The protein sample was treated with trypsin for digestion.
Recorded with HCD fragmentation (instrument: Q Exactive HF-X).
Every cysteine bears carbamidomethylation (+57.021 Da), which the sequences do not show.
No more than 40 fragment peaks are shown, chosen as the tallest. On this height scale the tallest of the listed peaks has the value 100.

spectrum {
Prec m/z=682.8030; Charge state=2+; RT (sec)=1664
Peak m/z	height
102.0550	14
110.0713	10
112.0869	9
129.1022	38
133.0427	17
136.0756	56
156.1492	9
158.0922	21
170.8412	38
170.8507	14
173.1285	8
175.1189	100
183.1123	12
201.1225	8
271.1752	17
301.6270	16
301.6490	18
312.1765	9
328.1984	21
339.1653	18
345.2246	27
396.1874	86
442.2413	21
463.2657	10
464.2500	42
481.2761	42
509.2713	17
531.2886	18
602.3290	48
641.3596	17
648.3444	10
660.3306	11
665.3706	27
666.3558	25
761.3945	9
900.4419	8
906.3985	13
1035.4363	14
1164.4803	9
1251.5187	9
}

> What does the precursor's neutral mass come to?
Neutral mass: 1363.591 Da; formula: (m/z − 1.00728) × 2.

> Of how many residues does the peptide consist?
Its length is 12 residues.

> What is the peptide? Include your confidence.
LSEEDMEAN(+0.98)GIR (very likely)

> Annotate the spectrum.
imm(E) = 102.06; imm(R-NH3) = 112.09; y_1-NH3 = 158.09; a_2 = 173.13; y_1 = 175.12; b_2-H2O = 183.11; b_2 = 201.12; y_2-NH3 = 271.18; y_3-NH3 = 328.20; y_3 = 345.22; y_7++ = 396.19; y_4-H2O = 442.24; y_5 = 531.29; y_6 = 660.33; y_8 = 906.40; y_9 = 1035.44; y_10 = 1164.48; y_11 = 1251.52

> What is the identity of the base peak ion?
The ion observed at m/z 175.1189 is y_1. It represents the last residue (R), charge 1+.

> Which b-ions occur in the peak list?
b2.

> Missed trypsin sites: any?
None were missed.